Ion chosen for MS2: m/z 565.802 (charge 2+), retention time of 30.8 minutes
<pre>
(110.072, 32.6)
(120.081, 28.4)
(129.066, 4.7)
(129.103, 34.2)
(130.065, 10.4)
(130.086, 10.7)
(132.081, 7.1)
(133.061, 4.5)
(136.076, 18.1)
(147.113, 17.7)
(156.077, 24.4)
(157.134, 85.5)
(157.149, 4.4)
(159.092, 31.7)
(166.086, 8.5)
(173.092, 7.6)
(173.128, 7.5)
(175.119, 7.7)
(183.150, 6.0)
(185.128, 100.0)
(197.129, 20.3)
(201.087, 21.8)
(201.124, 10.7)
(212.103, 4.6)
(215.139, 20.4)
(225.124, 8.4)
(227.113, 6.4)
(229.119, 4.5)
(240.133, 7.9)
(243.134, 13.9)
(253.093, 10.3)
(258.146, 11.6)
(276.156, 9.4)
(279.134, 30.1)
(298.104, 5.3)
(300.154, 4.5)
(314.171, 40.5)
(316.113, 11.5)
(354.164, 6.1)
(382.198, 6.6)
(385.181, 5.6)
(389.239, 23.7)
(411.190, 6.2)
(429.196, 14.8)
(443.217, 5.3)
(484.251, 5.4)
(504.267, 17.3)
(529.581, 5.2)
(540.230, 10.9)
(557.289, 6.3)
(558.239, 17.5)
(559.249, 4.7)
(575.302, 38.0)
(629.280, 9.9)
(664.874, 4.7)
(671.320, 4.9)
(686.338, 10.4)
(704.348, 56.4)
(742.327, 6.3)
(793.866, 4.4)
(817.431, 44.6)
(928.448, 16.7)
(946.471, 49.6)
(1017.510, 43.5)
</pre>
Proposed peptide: IAEIEADLEK - 0.99
Mods: none; Elemental formula: C49H83N11O19; Monoisotopic mass: 1129.5867 Da; Backbone bonds with an ion: 9 of 9; Observed mass: 1129.589 Da
Explained peaks: b2 (185.128); a2 (157.134); y6 (704.348); y8 (946.471); y7 (817.431); y9 (1017.510); b3 (314.171); y5 (575.302); y1-18 (129.103); y3 (389.239); int(AE) (201.087); int(EI-28) (215.139); y1 (147.113); y4 (504.267); int(IEAD) (429.196); int(EI) (243.134); y2-18 (258.146); int(EAD) (316.113); int(DL-28) (201.124); y1-17 (130.086); y6-18 (686.338); y2 (276.156); int(EI-18) (225.124); int(AE-28) (173.092); precursor-17(2+) (557.289); int(EAD-18) (298.104); int(DL) (229.119); int(ADL) (300.154)

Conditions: The sample was digested using trypsin. For these measurements the instrument was Q Exactive and fragmentation was done by HCD.